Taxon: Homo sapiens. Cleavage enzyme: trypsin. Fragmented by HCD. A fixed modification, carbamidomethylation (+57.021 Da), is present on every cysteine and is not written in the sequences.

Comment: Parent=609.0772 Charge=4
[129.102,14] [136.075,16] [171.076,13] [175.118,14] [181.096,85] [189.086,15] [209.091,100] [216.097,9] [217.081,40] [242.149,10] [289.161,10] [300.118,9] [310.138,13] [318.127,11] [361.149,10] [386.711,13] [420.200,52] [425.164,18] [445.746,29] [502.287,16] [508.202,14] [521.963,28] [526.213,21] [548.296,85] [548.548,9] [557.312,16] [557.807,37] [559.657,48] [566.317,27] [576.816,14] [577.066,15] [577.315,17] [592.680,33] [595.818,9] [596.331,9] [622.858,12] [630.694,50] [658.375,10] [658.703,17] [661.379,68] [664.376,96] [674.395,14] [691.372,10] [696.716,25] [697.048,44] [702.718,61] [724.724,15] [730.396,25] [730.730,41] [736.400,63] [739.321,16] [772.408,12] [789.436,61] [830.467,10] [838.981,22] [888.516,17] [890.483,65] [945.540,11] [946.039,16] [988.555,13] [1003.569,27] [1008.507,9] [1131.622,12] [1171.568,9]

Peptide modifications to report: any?
Modifications to report: none.

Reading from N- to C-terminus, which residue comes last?
R = arginine.

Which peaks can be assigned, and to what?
{"175.118": "y1", "289.161": "y2", "420.200": "y3", "548.296": "y4", "661.379": "y5", "789.436": "y6", "890.483": "y7", "445.746": "y7²⁺", "1003.569": "y8", "502.287": "y8²⁺", "1131.622": "y9", "566.317": "y9²⁺", "622.858": "y10²⁺", "521.963": "y12³⁺", "838.981": "y13²⁺", "559.657": "y13³⁺", "888.516": "y14²⁺", "592.680": "y14³⁺", "945.540": "y15²⁺", "630.694": "y15³⁺", "664.376": "y16³⁺", "702.718": "y17³⁺", "736.400": "y18³⁺", "576.816": "y19⁴⁺", "772.408": "b13²⁺", "386.711": "y6-NH3²⁺", "557.312": "y9-H2O²⁺", "557.807": "y9-NH3²⁺", "830.467": "y13-NH3²⁺", "209.091": "b2-H2O", "310.138": "b3-H2O", "425.164": "b4-H2O", "526.213": "b5-H2O", "739.321": "b7-H2O", "1008.507": "b9-H2O", "1171.568": "b10-H2O", "189.086": "internal-TD-CO", "216.097": "internal-TN", "217.081": "internal-TD", "242.149": "internal-IQ", "300.118": "internal-TDT-H2O", "318.127": "internal-TDT", "136.075": "Y immonium", "577.066": "y19⁴⁺ M+1", "577.315": "y19⁴⁺ M+2", "946.039": "y15²⁺ M+1"}

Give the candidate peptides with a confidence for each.
EPTDTNVLRYIQLTQLKMNR, probability 99%